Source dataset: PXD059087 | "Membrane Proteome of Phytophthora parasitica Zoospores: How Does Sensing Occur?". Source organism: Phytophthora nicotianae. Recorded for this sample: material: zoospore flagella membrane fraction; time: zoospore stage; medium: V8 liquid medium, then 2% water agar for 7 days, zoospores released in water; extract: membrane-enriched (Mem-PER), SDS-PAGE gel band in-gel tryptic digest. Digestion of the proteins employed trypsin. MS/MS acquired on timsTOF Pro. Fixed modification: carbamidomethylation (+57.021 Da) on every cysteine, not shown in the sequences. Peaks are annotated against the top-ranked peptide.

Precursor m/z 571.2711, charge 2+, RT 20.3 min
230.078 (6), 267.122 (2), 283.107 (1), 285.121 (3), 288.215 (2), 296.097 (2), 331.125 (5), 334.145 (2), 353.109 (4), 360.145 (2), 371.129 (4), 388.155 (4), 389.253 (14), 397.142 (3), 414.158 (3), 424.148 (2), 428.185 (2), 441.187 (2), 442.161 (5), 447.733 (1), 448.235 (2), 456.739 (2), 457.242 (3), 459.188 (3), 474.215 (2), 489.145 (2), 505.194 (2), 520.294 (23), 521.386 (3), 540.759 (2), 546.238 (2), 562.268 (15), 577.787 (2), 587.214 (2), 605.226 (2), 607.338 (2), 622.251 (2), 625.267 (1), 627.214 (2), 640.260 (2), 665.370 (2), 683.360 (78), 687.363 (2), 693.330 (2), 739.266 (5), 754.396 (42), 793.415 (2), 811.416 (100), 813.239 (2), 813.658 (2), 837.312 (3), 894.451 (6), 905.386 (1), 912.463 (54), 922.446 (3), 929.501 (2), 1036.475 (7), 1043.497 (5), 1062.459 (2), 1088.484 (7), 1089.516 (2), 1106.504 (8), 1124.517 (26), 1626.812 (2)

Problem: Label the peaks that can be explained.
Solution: y3 +TLR 389.253; y4 +M 520.294; y5 +Y 683.360; y6 +A 754.396; y7 +G 811.416; y8 +T 912.463; y8 2+ 456.739; b2 +DN 230.078; b3 +T 331.125; b4 +G 388.155; b5 +A 459.188; b6 +Y 622.251; y7-H2O 793.415; y8-H2O 894.451; y8-H2O 2+ 447.733; b5-NH3 442.161; b6-NH3 605.226; b8-NH3 837.312; p-H2O 2+ 562.268

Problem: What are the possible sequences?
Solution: DNTGAYMTLR
ID confidence: confident

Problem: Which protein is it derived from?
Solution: Radial spoke head protein 9 homolog (AM588_10004627, A0A0W8D4I3), residues 234 to 243 (shared; other genes: 3).

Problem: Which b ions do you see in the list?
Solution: b2, b3, b4, b5 and b6.